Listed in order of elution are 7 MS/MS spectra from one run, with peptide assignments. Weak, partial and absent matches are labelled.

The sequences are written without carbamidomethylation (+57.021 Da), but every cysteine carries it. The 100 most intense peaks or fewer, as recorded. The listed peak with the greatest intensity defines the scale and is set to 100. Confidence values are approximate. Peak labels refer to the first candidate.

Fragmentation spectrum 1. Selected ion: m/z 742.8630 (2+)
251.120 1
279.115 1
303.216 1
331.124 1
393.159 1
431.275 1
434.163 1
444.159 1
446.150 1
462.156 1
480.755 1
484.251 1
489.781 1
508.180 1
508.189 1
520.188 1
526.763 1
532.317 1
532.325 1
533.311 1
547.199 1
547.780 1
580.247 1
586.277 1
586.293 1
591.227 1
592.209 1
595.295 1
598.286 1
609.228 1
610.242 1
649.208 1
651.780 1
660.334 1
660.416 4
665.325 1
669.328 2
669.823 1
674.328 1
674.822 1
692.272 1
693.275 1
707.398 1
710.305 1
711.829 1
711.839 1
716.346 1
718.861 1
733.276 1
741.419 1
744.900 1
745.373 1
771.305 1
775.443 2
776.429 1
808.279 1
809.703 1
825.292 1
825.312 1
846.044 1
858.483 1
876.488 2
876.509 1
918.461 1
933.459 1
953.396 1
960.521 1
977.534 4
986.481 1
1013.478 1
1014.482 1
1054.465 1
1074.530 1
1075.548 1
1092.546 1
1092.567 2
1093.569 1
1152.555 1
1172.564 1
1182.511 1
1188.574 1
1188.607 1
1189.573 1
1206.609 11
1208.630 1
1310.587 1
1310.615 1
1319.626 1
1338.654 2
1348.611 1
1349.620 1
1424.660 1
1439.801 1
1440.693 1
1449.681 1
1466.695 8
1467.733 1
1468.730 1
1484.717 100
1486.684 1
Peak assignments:
303.216 → y2+ +KR
431.275 → y3+ +Q
532.317 → y4+ +T
660.416 → y5+ +K
775.443 → y6+ +D
876.488 → y7+ +T
977.534 → y8+ +T
1092.567 → y9+ +D
1206.609 → y10+ +N
669.328 → y11++ +M
279.115 → b2+ +FM
393.159 → b3+ +N
508.189 → b4+ +D
609.228 → b5+ +T
825.312 → b7+ +TD
953.396 → b8+ +K
1182.511 → b10+ +TQ
1310.615 → b11+ +K
858.483 → y7-H2O+
480.755 → y8-NH3++
1075.548 → y9-NH3+
1188.607 → y10-H2O+
1189.573 → y10-NH3+
595.295 → y10-NH3++
1319.626 → y11-H2O+
591.227 → b5-H2O+
592.209 → b5-NH3+
692.272 → b6-H2O+
808.279 → b7-NH3+
251.120 → a2+
1484.717 → prec+
693.275 → b6-H2O+ 13C
1093.569 → y9+ 13C
First choice: FMNDTTDKTQKR
Confidence in the match: 99%
Also possible: none
Chemical formula: C61H101N19O22S
Matched intensity: 80%

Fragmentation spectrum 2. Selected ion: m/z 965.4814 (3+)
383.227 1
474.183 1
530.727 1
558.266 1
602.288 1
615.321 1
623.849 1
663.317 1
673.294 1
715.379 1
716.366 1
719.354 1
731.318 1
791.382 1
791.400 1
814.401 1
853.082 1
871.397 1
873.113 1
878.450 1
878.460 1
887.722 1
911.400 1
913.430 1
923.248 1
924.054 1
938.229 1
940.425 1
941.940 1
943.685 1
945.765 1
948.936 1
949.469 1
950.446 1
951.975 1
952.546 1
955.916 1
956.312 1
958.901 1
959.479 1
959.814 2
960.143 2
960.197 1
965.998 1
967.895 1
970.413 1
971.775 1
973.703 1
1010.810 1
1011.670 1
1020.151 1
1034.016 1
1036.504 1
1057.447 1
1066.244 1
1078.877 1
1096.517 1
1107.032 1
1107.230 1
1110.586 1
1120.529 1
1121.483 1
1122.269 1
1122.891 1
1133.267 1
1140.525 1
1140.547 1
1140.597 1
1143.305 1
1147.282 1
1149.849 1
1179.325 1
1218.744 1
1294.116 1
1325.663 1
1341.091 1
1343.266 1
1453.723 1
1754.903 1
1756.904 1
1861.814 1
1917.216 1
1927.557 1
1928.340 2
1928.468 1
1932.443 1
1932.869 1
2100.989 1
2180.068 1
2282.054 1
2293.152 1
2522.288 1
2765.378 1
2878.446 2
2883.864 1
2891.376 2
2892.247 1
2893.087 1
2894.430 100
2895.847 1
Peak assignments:
558.266 → y4+
673.294 → y5+ +D
1140.525 → y9+
1325.663 → y11+ +GK
663.317 → y11++
1453.723 → y12+ +Q
791.382 → y14++ +GA
2180.068 → y19+
2293.152 → y20+ +I
2522.288 → y22+ +TK
2765.378 → y24+ +NE
474.183 → b4+
602.288 → b5+ +K
1754.903 → b16+
940.425 → b8-H2O+
959.479 → prec-H2O+++
2894.430 → prec+
959.814 → prec-H2O+++ 13C
960.143 → prec-H2O+++ 13C2
First choice: ENETKINEELIGAQGKPQEIDGYYR
Confidence in the match: 60%
Also possible: none

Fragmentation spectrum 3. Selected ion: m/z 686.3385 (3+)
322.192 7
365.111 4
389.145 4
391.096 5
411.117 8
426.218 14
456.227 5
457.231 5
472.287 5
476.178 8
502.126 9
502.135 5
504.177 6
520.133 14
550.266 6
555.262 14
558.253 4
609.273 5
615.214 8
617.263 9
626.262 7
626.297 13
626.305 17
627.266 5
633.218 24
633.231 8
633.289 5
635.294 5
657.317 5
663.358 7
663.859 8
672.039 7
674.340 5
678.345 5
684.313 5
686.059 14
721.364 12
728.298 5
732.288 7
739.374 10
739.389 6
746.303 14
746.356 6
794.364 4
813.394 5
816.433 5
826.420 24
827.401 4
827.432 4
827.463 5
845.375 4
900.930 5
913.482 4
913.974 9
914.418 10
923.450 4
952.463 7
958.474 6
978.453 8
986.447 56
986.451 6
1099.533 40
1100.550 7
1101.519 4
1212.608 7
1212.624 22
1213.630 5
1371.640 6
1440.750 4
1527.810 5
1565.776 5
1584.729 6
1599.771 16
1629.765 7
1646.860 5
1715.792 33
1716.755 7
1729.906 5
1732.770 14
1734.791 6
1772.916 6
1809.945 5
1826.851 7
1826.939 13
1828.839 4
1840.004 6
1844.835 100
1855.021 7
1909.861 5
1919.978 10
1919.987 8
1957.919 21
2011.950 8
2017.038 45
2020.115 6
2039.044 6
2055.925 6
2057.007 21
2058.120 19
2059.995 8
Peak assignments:
426.218 → y3+ +HNR
555.262 → y4+ +E
626.297 → y5+ +A
739.389 → y6+ +L
826.420 → y7+ +S
986.447 → y8+ +C
1099.533 → y9+ +I
550.266 → y9++
1212.608 → y10+ +I
663.358 → y11++ +I
1440.750 → y12+ +D
1715.792 → y14+ +DC
1844.835 → y15+ +E
1957.919 → y16+ +I
617.263 → b5+
732.288 → b6+ +D
845.375 → b7+ +I
958.474 → b8+ +I
609.273 → y5-NH3+
1826.851 → y15-H2O+
914.418 → y15-NH3++
391.096 → internal DCD
504.177 → internal DCDI
520.133 → internal EDCD
663.859 → y11++ 13C
First choice: VIEDCDIIICSLAEHNR
Confidence in the match: 99%
Also possible: none
Chemical formula: C85H141N25O30S2
Matched intensity: 41%

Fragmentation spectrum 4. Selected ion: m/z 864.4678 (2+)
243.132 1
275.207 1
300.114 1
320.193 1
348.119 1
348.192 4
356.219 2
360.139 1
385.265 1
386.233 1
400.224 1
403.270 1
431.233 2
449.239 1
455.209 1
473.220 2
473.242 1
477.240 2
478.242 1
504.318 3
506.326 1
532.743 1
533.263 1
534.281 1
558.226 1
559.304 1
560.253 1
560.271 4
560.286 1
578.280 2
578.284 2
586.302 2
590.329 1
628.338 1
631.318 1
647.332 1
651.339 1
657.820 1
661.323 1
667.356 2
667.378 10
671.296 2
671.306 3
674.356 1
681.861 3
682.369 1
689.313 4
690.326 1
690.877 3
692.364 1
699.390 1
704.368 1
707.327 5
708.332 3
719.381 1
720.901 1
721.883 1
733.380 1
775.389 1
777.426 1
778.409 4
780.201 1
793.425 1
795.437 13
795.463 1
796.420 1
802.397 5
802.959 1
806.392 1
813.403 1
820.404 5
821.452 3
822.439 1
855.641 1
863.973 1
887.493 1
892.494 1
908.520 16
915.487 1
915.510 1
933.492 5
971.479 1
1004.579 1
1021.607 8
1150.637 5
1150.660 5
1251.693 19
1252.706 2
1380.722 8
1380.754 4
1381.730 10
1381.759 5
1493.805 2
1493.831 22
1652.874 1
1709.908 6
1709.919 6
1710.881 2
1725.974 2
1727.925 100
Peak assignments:
275.207 → y2+ +KK
403.270 → y3+ +Q
504.318 → y4+ +T
667.378 → y5+ +Y
795.437 → y6+ +Q
908.520 → y7+ +L
1021.607 → y8+ +L
1150.637 → y9+ +E
1251.693 → y10+ +T
1380.722 → y11+ +E
690.877 → y11++
1493.831 → y12+ +I
348.192 → b3+ +SFI
477.240 → b4+ +E
578.284 → b5+ +T
707.327 → b6+ +E
820.404 → b7+ +L
933.492 → b8+ +L
386.233 → y3-NH3+
777.426 → y6-H2O+
778.409 → y6-NH3+
1004.579 → y8-NH3+
681.861 → y11-H2O++
560.271 → b5-H2O+
689.313 → b6-H2O+
802.397 → b7-H2O+
915.487 → b8-H2O+
320.193 → a3+
449.239 → a4+
1727.925 → prec+
243.132 → internal IE
356.219 → internal ELL
360.139 → internal ETE
682.369 → y11-H2O++ 13C
708.332 → b6+ 13C
1252.706 → y10+ 13C
1381.730 → y11+ 13C
First choice: SFIETELLQYTQKK
Confidence in the match: 99%
Also possible: none
Chemical formula: C79H126N18O25
Matched intensity: 75%

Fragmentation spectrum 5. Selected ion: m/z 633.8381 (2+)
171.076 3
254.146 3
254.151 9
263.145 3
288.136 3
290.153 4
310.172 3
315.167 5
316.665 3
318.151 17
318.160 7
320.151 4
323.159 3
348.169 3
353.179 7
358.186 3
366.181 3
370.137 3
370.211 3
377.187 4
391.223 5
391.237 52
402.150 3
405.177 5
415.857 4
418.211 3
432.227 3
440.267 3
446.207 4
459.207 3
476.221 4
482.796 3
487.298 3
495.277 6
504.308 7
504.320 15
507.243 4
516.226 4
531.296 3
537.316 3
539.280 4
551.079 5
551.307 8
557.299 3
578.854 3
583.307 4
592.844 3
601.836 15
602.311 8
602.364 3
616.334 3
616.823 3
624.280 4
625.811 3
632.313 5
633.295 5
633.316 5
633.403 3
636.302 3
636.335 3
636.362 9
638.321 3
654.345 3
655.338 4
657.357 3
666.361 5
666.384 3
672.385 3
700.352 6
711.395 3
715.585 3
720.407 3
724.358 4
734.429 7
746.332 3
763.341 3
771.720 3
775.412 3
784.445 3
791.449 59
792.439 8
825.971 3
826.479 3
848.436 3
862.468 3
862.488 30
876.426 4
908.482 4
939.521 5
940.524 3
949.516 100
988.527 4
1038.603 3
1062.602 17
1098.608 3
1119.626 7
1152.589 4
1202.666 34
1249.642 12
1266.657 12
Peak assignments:
391.237 → y3+ +PFK
504.320 → y4+ +L
734.429 → y6+ +VM
791.449 → y7+ +G
862.488 → y8+ +A
949.516 → y9+ +S
1062.602 → y10+ +I
1119.626 → y11+ +G
318.151 → b3+ +M[+15.9949]GI
405.177 → b4+ +S
476.221 → b5+ +A
763.341 → b8+ +GVM
876.426 → b9+ +L
487.298 → y4-NH3+
551.307 → y11-H2O++
254.151 → b3-CH4SO+
290.153 → a3+
377.187 → a4+
848.436 → a9+
601.836 → prec-CH4SO++
1266.657 → prec+
288.136 → internal GVM
315.167 → internal SAGV
First choice: M[+15.9949]GISAGVMLPFK
Confidence in the match: 99%
Also possible: none
Chemical formula: C57H95N13O15S2
Matched intensity: 54%

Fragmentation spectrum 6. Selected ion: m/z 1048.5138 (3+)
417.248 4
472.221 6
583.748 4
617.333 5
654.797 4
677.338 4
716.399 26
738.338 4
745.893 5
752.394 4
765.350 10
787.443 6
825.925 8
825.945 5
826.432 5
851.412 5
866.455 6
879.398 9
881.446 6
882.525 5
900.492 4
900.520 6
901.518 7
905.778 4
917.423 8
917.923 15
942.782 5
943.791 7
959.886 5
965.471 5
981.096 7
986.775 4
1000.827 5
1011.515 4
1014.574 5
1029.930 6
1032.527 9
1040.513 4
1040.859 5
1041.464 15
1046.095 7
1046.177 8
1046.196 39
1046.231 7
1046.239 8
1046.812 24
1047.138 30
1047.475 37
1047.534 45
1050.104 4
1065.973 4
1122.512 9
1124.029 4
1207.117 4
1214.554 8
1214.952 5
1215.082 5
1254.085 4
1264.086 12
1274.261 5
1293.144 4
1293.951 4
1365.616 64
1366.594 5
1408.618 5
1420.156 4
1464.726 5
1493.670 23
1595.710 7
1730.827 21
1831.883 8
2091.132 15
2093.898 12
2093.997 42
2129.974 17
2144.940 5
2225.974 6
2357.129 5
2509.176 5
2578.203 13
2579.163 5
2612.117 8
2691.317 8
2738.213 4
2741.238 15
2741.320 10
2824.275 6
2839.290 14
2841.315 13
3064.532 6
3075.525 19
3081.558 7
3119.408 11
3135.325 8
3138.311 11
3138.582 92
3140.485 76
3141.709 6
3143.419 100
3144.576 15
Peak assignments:
417.248 → y3+ +IER
1365.616 → y11+
1493.670 → y12+ +Q
2129.974 → y18+
1122.512 → y19++ +N
2357.129 → y20+ +I
1214.554 → y21++ +A
1264.086 → y22++ +V
617.333 → b6+
716.399 → b7+ +V
787.443 → b8+ +A
900.520 → b9+ +I
1014.574 → b10+ +N
738.338 → y12-H2O++
2225.974 → y19-H2O+
2509.176 → y22-H2O+
882.525 → b9-H2O+
2578.203 → b24-H2O+
2579.163 → b24-NH3+
First choice: SLGYPVVAINPNDPNVQPEDGYQQMIER
Confidence in the match: 90%
Also possible: none
Chemical formula: C137H211N37O46S
Matched intensity: 18%

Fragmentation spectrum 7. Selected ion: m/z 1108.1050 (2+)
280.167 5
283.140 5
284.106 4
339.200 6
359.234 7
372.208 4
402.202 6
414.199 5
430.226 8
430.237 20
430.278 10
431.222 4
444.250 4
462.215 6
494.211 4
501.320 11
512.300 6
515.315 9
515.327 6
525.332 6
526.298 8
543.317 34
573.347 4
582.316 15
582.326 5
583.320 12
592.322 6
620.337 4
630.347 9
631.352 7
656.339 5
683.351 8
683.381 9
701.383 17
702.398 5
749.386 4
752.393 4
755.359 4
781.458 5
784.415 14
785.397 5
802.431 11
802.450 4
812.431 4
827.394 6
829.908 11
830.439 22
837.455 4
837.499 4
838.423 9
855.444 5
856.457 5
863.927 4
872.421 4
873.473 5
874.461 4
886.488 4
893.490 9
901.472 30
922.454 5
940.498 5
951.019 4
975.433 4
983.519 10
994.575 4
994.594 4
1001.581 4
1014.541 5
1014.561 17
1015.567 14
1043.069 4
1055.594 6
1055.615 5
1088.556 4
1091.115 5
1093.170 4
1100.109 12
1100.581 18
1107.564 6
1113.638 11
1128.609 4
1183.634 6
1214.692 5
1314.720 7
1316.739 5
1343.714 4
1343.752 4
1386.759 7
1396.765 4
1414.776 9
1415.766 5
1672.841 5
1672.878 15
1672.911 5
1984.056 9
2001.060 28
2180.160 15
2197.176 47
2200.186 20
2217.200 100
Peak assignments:
359.234 → y3+ +LAR
430.278 → y4+ +A
501.320 → y5+ +A
630.347 → y6+ +E
830.439 → y8+ +EA
901.472 → y9+ +A
1014.561 → y10+ +L
1113.638 → y11+ +V
1214.692 → y12+ +T
1672.878 → y17+
893.490 → y18++ +I
2001.060 → y20+ +TN
430.226 → b4+
543.317 → b5+ +I
701.383 → b7+ +GT
802.431 → b8+ +T
873.473 → b9+ +A
1314.720 → b13+
812.431 → y8-H2O+
1396.765 → y14-NH3+
749.386 → y15-NH3++
1984.056 → y20-NH3+
526.298 → b5-NH3+
582.326 → b6-H2O+
683.381 → b7-H2O+
784.415 → b8-H2O+
785.397 → b8-NH3+
855.444 → b9-H2O+
983.519 → b10-H2O+
1183.634 → b12-H2O+
515.315 → a5+
631.352 → y6+ 13C
1015.567 → y10+ 13C
First choice: ITTNIGTTAQTVLAEAEAALAR
Confidence in the match: 99%
Also possible: none
Chemical formula: C94H163N27O34
Matched intensity: 40%

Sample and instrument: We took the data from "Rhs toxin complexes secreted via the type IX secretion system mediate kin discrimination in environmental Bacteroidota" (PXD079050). Species of origin: Chryseobacterium nematophagum. The study asks how Rhs toxin complexes (RtnA, RtnB, RtnC) of Chryseobacterium nematophagum are secreted and whether secretion depends on the type IX secretion system. Culture supernatant proteins (secretomes) from wild type and a T9SS mutant were compared by label-free proteomics, three replicates each. Sample conditions: material: culture supernatant (secreted proteins); time: overnight culture; extract: TCA precipitation. Proteolysis: trypsin. Acquisition was done on timsTOF HT.